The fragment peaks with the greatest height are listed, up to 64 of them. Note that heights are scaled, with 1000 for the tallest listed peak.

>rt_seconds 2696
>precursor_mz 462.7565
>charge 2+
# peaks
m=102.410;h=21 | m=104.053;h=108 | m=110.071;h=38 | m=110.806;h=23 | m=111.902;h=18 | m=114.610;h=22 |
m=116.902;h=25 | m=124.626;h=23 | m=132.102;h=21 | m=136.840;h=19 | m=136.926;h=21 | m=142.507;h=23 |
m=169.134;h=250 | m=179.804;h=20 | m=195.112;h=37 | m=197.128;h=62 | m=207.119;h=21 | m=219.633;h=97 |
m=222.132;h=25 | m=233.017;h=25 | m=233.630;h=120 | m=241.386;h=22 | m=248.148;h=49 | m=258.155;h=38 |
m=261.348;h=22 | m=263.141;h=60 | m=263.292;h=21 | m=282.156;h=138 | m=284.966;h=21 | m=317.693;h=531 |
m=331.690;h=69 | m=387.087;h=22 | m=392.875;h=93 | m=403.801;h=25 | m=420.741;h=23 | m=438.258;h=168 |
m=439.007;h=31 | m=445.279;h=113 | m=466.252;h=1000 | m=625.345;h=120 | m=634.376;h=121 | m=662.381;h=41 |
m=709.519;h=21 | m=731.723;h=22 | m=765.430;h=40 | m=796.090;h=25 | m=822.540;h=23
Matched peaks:
  132.10 y1
  263.14 y2
  258.16 b2
  466.25 b4
  233.63 b4^2+
  282.16 b5^2+
  331.69 b6^2+
  438.26 a4
  169.13 internal-PV-CO
  197.13 internal-PV
  104.05 M immonium
  110.07 H immonium
Ranked matches:
  TRAHPVML - 0.98
Modified residues: none; Error: -2.9 ppm; Matched intensity: 53%; From protein: General transcription factor IIH subunit 4 (GTF2H4, Q92759); Position in protein: 370-377; Order not fixed by the main ion series: T1-R2, A3-H4

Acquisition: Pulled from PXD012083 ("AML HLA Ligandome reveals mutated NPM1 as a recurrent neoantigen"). The biological material was derived from Homo sapiens. Recorded for this sample: material: peripheral blood mononuclear cells; clinical group: acute myeloid leukemia; extract: HLA-bound peptides (immunoprecipitation). Digestion enzyme: none used. Ions fragmented via HCD.